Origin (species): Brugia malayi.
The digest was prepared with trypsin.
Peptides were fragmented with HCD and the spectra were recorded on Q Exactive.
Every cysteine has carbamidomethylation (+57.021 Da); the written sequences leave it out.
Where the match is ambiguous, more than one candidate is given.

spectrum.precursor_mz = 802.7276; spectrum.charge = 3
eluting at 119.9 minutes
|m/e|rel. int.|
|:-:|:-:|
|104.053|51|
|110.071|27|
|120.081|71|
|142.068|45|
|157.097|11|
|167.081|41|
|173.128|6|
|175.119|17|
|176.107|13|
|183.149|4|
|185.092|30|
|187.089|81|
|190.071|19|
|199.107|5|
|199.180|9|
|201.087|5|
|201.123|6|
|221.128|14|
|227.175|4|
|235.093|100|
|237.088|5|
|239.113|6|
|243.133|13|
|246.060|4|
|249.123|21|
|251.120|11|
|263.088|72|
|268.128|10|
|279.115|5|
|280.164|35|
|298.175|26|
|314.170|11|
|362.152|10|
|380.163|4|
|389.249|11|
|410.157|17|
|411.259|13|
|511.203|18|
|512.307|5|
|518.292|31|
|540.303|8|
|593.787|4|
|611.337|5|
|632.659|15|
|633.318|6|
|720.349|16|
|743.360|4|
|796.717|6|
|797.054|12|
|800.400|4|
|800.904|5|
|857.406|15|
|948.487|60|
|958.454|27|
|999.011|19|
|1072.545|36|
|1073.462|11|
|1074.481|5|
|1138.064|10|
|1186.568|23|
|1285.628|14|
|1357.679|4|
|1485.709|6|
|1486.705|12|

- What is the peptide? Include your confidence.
    MMFTPSLLEAVLDTHSDETIR (0.99)

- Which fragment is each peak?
  104.053 (imm M); 110.071 (imm H); 120.081 (imm F); 157.097 (int(PS-CO)); 167.081 (int(PS-H2O)); 173.128 (int(SL-CO)); 175.119 (y1+); 185.092 (int(PS)); 199.107 (int(TP)); 199.180 (int(LL-CO)); 201.087 (int(EA)); 201.123 (int(SL)); 221.128 (int(FT-CO)); 227.175 (int(LL)); 235.093 (a2+); 239.113 (int(TH)); 243.133 (int(LE)); 249.123 (int(FT)); 251.120 (int(MF-CO)); 263.088 (b2+); 279.115 (int(MF)); 280.164 (int(PSL-H2O)); 298.175 (int(PSL)); 314.170 (int(LEA)); 362.152 (int(MFT-H2O)); 380.163 (int(MFT)); 389.249 (y3+); 410.157 (b3+); 411.259 (int(PSLL)); 511.203 (b4+); 518.292 (y4+); 540.303 (int(PSLLE)); 593.787 (y10++); 611.337 (int(PSLLEA)); 633.318 (y5+); 720.349 (y6+); 743.360 (y13++); 796.717 (prec-H2O+++); 797.054 (prec-NH3+++); 857.406 (y7+); 948.487 (y17++); 958.454 (y8+); 999.011 (y18++); 1072.545 (y19++); 1138.064 (y20++); 1186.568 (y10+); 1285.628 (y11+); 1485.709 (y13+)

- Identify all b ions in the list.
  b2, b3 and b4.

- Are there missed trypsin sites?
  No.

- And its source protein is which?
  Fatty acid synthase (Bm2014, A0A4E9F532), residues 234 to 254.